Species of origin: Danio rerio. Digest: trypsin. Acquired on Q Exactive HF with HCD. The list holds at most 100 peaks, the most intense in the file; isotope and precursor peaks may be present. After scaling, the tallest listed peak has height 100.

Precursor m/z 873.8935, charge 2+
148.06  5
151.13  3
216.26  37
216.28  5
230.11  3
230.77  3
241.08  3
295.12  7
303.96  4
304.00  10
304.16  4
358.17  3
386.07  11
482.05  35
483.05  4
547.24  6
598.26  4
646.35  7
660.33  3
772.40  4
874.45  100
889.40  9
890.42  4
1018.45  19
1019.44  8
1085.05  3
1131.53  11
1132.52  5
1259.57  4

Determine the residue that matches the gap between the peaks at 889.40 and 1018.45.
The difference is 129.05, which corresponds to glutamate (E), residue mass 129.04.

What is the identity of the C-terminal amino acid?
R (arginine).

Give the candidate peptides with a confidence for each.
EETQQLENDLNEER [high, 99%]

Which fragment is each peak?
241.08 is b2-H2O | 304.16 is y2 | 358.17 is internal TQQ | 547.24 is y4 | 660.33 is y5 | 889.40 is y7 | 1018.45 is y8 | 1131.53 is y9 | 1132.52 is y9+i | 1259.57 is y10

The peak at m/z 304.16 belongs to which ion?
m/z 304.16 is identified as y2, representing the last 2 residues (ER), charge 1+.

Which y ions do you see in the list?
y2, y4, y5, y7, y8, y9 and y10.

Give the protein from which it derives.
Unconventional myosin-Va (myo5aa, A0AB32TCA0), residues 1063 to 1076.

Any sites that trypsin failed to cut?
It has none.